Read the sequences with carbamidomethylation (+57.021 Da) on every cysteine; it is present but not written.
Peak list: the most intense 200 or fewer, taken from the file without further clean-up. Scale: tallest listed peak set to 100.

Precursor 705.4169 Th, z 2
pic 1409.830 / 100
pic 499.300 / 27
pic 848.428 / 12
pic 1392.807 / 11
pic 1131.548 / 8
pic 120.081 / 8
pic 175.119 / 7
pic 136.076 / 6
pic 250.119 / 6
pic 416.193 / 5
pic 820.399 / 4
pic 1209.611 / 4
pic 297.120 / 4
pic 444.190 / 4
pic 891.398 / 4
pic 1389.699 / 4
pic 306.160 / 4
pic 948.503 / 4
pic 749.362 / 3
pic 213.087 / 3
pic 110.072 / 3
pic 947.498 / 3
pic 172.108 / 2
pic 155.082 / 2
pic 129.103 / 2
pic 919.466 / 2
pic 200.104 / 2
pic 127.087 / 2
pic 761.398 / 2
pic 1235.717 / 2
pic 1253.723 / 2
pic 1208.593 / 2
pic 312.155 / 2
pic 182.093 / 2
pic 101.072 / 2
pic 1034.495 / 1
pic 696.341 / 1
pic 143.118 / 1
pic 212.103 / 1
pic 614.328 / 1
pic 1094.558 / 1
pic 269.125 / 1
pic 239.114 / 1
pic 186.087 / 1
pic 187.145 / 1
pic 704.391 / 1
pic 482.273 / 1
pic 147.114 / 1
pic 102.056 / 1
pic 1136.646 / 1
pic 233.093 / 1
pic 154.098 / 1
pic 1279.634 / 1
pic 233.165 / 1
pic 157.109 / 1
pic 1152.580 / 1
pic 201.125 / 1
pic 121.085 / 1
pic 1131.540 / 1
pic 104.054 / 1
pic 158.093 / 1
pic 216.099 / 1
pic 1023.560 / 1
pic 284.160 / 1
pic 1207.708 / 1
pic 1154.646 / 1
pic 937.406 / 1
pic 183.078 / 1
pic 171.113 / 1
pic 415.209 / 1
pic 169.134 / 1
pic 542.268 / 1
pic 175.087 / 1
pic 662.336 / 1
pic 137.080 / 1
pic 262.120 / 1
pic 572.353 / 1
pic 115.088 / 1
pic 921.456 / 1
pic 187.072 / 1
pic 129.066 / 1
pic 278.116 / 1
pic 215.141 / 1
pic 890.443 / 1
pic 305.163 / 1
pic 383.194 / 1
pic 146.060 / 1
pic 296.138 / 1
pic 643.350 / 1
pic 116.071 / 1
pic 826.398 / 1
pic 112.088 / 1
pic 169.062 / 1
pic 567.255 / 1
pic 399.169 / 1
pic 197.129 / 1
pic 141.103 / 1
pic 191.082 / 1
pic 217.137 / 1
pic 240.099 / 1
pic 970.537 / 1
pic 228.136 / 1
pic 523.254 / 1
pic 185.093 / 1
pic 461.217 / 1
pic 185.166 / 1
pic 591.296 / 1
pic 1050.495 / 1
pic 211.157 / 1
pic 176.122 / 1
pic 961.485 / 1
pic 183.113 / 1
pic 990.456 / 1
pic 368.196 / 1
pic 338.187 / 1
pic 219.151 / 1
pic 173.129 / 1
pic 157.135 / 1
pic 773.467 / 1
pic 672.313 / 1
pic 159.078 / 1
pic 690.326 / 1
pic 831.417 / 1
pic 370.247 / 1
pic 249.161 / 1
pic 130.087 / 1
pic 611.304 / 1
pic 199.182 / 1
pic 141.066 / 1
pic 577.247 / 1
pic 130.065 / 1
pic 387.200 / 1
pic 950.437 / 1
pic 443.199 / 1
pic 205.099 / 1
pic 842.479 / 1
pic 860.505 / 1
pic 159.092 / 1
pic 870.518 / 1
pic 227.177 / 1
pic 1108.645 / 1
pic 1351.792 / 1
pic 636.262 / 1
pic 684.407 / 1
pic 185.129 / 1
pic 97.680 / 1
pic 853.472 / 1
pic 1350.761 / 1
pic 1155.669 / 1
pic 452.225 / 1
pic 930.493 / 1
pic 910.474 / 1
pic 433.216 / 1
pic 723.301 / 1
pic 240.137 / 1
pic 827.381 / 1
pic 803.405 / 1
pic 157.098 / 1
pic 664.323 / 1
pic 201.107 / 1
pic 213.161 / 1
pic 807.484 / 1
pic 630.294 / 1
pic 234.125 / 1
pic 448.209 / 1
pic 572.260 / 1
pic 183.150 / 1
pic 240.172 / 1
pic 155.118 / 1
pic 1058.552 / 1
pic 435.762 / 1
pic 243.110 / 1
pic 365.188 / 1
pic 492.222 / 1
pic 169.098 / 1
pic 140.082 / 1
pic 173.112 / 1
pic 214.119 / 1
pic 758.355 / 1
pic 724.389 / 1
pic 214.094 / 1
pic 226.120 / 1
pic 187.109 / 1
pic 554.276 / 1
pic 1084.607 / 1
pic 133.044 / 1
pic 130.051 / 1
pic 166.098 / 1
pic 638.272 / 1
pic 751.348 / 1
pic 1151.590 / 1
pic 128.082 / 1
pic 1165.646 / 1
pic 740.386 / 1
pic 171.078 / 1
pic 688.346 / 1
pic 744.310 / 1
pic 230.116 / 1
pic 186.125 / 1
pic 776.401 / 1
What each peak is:
y1 +R: 175.12
y7: 807.48
y8 +Y: 970.54
y10 +AL: 1154.65
y11 +V: 1253.72
b7: 773.47
b8 +S: 860.51
b9 +Y: 1023.56
b10 +L: 1136.65
b11 +V: 1235.72
y1-H2O: 157.11
y1-NH3: 158.09
y3-NH3: 370.25
b6-NH3: 643.35
b8-H2O: 842.48
a10: 1108.65
precursor: 1409.83
imm. R-NH3: 112.09
imm. Y: 136.08
imm. Y iso1: 137.08
y1 iso1: 176.12
Match: RVALYGISYLVR
Confidence: 90%
Modifications: none; Calculated mass: 1408.8191 Da; Error: +0.1 ppm; Explained intensity: 37%; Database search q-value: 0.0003; Order not shown by the fragments: A3-L4, G6-I7

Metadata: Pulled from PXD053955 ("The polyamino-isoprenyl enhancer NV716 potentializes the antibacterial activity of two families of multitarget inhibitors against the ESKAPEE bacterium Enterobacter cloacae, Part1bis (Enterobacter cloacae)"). Sampled organism(s): Enterobacter cloacae. Sample details: strain: ATCC 23355; material: cell lysate; extract: streptavidin enrichment of click-labelled proteins. The proteins had been digested by trypsin. Spectra were acquired on Q Exactive Plus. Note that fragments of known charge are reported as if singly charged.